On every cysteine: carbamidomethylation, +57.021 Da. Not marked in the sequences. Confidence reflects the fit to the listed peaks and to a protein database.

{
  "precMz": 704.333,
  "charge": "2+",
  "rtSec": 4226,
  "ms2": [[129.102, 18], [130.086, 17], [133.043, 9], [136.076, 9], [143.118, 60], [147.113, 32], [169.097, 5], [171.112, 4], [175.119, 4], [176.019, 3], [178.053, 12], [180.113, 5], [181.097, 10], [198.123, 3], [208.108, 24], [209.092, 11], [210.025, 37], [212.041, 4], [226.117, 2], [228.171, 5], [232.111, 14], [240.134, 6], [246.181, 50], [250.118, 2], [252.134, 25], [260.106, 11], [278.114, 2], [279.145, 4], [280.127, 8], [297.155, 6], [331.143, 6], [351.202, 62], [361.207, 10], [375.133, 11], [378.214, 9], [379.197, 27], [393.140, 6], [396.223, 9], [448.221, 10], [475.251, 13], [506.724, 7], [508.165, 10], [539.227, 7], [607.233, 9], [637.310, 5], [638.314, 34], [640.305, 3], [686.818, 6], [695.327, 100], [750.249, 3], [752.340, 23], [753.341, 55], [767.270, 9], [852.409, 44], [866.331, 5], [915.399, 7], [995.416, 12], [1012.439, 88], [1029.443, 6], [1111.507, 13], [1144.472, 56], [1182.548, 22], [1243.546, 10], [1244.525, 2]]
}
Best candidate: QPAVCVDYNDVK - 0.99
Mods: only the fixed ones; Calculated monoisotopic mass: 1406.6500 Da; Matched intensity: 81%; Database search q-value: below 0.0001; Order taken from the database: none
Ion assignments:
129.102	y1-H2O
130.086	y1-NH3
133.043	Imm-C(cam)
136.076	Imm-Y
143.118	AV-CO internal
147.113	y1
169.097	PA internal
171.112	AV internal
198.123	a2
208.108	b2-H2O
209.092	b2-NH3
226.117	b2
228.171	y2-H2O
232.111	VC-CO internal
246.181	y2
250.118	YN-CO internal
260.106	VC internal
278.114	YN internal
279.145	b3-H2O
280.127	b3-NH3
297.155	b3
331.143	AVC internal
361.207	y3
375.133	CVD internal
378.214	b4-H2O
379.197	b4-NH3
393.140	DYN internal
396.223	b4
475.251	y4
506.724	y8^2+
508.165	DYND internal
539.227	b5-NH3
637.310	b6-H2O
638.314	y5
640.305	y11^2+
695.327	parent-H2O^2+
752.340	b7-H2O
753.341	y6
852.409	y7
915.399	b8-H2O
995.416	y8-NH3
1012.439	y8
1029.443	b9-H2O
1111.507	y9
1144.472	b10-H2O
1182.548	y10
1243.546	b11-H2O
1244.525	b11-NH3

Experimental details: Species sampled: Pseudomonas aeruginosa PAO1. The digestion used trypsin. Acquired on Q Exactive.